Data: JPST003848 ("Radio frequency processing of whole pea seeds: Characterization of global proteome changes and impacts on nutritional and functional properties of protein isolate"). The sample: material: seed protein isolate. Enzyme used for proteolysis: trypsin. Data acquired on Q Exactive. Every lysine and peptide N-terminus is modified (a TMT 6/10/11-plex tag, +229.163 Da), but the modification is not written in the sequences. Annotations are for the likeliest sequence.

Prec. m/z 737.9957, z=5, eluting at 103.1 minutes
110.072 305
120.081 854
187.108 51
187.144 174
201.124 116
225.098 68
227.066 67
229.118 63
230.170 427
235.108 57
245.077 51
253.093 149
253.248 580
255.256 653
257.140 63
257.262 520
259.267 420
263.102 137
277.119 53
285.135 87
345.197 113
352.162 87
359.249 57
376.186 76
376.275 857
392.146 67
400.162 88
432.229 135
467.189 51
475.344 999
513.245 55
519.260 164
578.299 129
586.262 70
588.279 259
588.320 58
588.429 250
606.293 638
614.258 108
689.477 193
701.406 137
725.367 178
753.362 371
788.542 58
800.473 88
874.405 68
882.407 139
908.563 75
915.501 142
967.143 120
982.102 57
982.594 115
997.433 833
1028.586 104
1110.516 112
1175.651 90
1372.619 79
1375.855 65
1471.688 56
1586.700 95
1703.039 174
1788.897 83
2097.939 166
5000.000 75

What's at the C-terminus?
K = lysine.

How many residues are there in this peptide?
26 residues in total.

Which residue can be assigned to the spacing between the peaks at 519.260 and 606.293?
With a residue mass of 87.032, serine (S) matches the gap of 87.033.

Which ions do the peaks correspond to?
376.275 → y1
475.344 → y2
588.429 → y3
689.477 → y4
788.542 → y5
1375.855 → y8
1703.039 → y11
908.563 → y12^2+
982.102 → y13^2+
345.197 → b1
432.229 → b2
519.260 → b3
606.293 → b4
753.362 → b5
882.407 → b6
997.433 → b7
1110.516 → b8
1372.619 → b10
1471.688 → b11
1586.700 → b12
359.249 → y1-NH3
588.279 → b4-H2O
578.299 → a4
725.367 → a5
201.124 → internal VT
225.098 → internal DH-CO
227.066 → internal ED-H2O
229.118 → internal DI
235.108 → internal SF
245.077 → internal ED
253.093 → internal DH
257.140 → internal HF-CO
263.102 → internal FD
277.119 → internal FE
285.135 → internal HF
352.162 → internal VDH
376.186 → internal DIF
392.146 → internal FED
400.162 → internal DHF
467.189 → internal DVDH
513.245 → internal DHFI
588.320 → internal KDD
701.406 → internal LKDD
110.072 → immonium H
120.081 → immonium F
230.170 → cleaved tag

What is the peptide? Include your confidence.
  DSSSFEDIFDVDHFIDVLKDDVTIVK: high, 99%

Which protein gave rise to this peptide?
O-fucosyltransferase family protein (KIW84_022988, A0A9D4YDU1, Pisum sativum), residues 145 to 170.

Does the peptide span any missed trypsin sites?
1; cleavage was missed after K19.

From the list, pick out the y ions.
y1, y2, y3, y4, y5, y8, y11, y12 and y13.

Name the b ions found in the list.
b1, b2, b3, b4, b5, b6, b7, b8, b10, b11 and b12.